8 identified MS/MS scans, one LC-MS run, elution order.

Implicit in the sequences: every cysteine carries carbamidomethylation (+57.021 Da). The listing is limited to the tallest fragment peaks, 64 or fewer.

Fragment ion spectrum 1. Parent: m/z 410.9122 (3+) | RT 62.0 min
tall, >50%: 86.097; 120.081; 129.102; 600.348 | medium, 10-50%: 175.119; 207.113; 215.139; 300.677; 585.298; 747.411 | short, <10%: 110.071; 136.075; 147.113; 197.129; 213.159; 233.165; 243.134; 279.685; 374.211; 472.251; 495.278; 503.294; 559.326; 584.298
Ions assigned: 86.10 [imm L/I], 120.08 [imm F], 129.10 [y1-18], 147.11 [y1], 215.14 [int. EI-28], 243.13 [int. EI], 300.68 [y5^2], 374.21 [y6^2], 495.28 [y8^2], 503.29 [y4], 559.33 [y9^2], 600.35 [y5], 747.41 [y6]
Peptide: LKEIFPAREK [99%]
PTMs: none | Monoisotopic mass: 1229.7132 Da | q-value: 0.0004 | Observed mass: 1229.715 Da

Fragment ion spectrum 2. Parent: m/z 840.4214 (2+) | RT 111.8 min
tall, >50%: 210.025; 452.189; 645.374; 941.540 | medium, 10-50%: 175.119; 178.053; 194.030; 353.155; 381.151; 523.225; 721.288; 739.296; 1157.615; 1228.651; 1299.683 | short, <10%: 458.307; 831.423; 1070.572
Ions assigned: 175.12 [y1], 353.16 [a4], 381.15 [b4], 452.19 [b5], 458.31 [y4], 523.23 [b6], 721.29 [b8-18], 739.30 [b8], 941.54 [y9], 1157.62 [y11], 1228.65 [y12], 1299.68 [y13]
Peptide: DAGHAASEPGITDALVR [90%]
PTMs: none | Monoisotopic mass: 1678.8275 Da | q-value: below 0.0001 | Observed mass: 1678.828 Da

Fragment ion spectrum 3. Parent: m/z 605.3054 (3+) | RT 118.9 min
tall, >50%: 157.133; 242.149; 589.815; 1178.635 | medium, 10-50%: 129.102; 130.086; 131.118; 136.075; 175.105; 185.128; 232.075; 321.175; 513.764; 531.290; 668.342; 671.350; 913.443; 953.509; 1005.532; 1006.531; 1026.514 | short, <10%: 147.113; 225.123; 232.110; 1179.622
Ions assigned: 136.08 [imm Y], 225.12 [b2-17], 232.08 [int. AC], 242.15 [b2], 531.29 [y5], 589.82 [y11^2], 668.34 [y6], 671.35 [y12^2], 953.51 [y9], 1178.64 [y11]
Peptide: IQACYPQATIHGLEGR [90%]
PTMs: only the fixed ones | Monoisotopic mass: 1812.8941 Da | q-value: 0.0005 | Observed mass: 1812.894 Da

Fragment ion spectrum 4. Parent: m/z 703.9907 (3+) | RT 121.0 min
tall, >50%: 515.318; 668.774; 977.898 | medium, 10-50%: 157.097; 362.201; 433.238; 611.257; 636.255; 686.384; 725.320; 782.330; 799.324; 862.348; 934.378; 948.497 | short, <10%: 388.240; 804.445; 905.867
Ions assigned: 515.32 [y5], 636.26 [b5], 799.32 [b6], 804.45 [y8], 948.50 [y10]
Peptide: YTDQQYFSEGSTSTPSIAK [90%]
PTMs: none | Monoisotopic mass: 2108.9538 Da | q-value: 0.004 | Observed mass: 2108.950 Da

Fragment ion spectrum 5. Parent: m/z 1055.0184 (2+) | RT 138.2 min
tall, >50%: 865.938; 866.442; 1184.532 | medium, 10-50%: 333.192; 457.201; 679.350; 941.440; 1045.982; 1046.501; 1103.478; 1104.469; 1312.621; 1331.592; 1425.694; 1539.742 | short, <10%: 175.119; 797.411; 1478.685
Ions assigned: 175.12 [y1], 457.20 [b5], 679.35 [y7], 797.41 [b8], 941.44 [y9], 1046.50 [precursor-17^2], 1184.53 [y12], 1312.62 [y13], 1425.69 [y14], 1539.74 [y15]
Peptide: AAENALNLKGADFDYGAAAAR [90%]
PTMs: none | Monoisotopic mass: 2108.0287 Da | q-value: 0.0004 | Observed mass: 2108.022 Da

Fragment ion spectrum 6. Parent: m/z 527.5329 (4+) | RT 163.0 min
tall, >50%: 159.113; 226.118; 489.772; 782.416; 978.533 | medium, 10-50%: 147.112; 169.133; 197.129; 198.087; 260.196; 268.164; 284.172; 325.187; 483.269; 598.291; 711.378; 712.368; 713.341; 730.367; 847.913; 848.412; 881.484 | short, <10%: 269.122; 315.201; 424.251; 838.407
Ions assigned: 147.11 [y1], 169.13 [int. PV-28], 197.13 [int. PV], 268.16 [int. APV], 284.17 [y2], 483.27 [y4], 489.77 [y9^2], 598.29 [y5], 711.38 [y6], 713.34 [b6-17], 730.37 [b6], 782.42 [y7], 881.48 [y8], 978.53 [y9]
Peptide: QIHFFGLGASAPVALDAQHK [90%]
PTMs: none | Monoisotopic mass: 2106.1011 Da | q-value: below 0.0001 | Observed mass: 2106.102 Da

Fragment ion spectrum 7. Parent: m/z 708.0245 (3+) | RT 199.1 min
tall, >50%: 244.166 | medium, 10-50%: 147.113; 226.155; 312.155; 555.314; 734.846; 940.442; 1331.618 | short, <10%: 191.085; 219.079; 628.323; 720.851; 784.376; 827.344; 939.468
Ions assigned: 147.11 [y1], 191.09 [a2], 219.08 [b2], 226.16 [y2-18], 244.17 [y2], 312.16 [int. PVD], 555.31 [y5], 628.32 [int. PFFHV], 734.85 [b12^2], 784.38 [b13^2], 827.34 [b7], 940.44 [b8], 1331.62 [b11]
Peptide: SMVEWHGIPFFHVPVDPK [90%]
PTMs: none | Monoisotopic mass: 2121.0506 Da | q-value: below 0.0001 | Observed mass: 2121.052 Da

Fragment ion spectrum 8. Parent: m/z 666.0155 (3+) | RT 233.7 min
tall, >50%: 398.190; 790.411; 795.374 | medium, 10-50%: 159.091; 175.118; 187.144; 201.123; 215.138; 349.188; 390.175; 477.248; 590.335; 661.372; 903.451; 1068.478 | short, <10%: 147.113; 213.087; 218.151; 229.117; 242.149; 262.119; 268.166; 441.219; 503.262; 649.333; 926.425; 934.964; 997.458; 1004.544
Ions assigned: 175.12 [y1], 268.17 [int. PGL], 398.19 [y6^2], 441.22 [y3], 795.37 [y6], 926.43 [y7], 997.46 [y8], 1068.48 [y9]
Peptide: VPGLLSTLFAAMPQEHER [90%]
PTMs: none | Monoisotopic mass: 1995.0248 Da | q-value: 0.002 | Observed mass: 1995.025 Da

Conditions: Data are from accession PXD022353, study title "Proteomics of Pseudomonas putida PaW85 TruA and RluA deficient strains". This one is from Pseudomonas putida KT2440. Proteolysis: trypsin. Spectrometer: LTQ Orbitrap XL.